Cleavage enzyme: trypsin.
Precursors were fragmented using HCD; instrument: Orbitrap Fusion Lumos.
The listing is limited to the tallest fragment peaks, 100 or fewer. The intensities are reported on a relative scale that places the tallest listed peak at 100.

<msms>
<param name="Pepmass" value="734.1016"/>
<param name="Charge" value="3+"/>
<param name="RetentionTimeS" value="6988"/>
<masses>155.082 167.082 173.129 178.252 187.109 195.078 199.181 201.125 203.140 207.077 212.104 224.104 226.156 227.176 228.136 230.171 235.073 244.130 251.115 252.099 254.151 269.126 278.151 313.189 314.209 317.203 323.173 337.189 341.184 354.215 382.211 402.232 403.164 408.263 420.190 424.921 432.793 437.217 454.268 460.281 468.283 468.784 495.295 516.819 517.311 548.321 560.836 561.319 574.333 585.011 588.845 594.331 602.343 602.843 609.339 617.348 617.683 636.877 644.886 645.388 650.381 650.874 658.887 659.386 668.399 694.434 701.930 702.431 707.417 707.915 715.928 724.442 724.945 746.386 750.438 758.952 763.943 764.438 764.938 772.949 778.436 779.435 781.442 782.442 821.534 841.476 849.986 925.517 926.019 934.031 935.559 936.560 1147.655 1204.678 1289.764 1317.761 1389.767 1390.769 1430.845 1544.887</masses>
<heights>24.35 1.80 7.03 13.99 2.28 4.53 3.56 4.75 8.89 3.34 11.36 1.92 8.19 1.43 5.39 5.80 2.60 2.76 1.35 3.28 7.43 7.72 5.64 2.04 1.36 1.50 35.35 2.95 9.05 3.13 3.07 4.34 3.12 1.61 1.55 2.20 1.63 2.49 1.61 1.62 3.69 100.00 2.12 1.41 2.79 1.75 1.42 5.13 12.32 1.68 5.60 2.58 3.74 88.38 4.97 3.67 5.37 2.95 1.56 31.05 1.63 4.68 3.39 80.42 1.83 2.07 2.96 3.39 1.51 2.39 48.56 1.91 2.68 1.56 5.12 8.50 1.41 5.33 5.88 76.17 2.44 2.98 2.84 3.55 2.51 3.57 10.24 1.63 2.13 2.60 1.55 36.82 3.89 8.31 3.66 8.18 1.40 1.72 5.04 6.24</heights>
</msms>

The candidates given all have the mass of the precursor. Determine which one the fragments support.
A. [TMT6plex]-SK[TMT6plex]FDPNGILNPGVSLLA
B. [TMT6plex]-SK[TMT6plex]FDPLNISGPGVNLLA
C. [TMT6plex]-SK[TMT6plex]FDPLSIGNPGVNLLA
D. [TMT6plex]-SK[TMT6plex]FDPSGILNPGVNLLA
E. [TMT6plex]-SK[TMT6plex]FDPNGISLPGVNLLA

A fits best.

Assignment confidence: 99%
Interpreted peaks:
203.140 y2
317.203 b1
821.534 b3
936.560 b4
468.784 b4^2+
517.311 b5^2+
1147.655 b6
574.333 b6^2+
1204.678 b7
602.843 b7^2+
1317.761 b8
659.386 b8^2+
1430.845 b9
715.928 b9^2+
1544.887 b10
772.949 b10^2+
849.986 b12^2+
594.331 b7-17^2+
650.381 b8-18^2+
650.874 b8-17^2+
707.417 b9-17^2+
763.943 b10-18^2+
764.438 b10-17^2+
841.476 b12-17^2+
934.031 b14-18^2+
1289.764 a8
155.082 int PG
173.129 int SL-28
187.109 int VS
199.181 int IL-28
201.125 int SL
212.104 int PN
227.176 int IL
228.136 int LN
244.130 int GVS
254.151 int PGV
269.126 int PNG
314.209 int SLL
341.184 int PGVS
382.211 int PNGI
454.268 int PGVSL
495.295 int PNGIL
609.339 int PNGILN
230.171 intact tag
707.915 b9-17^2+ M+1
764.938 b10-17^2+ M+1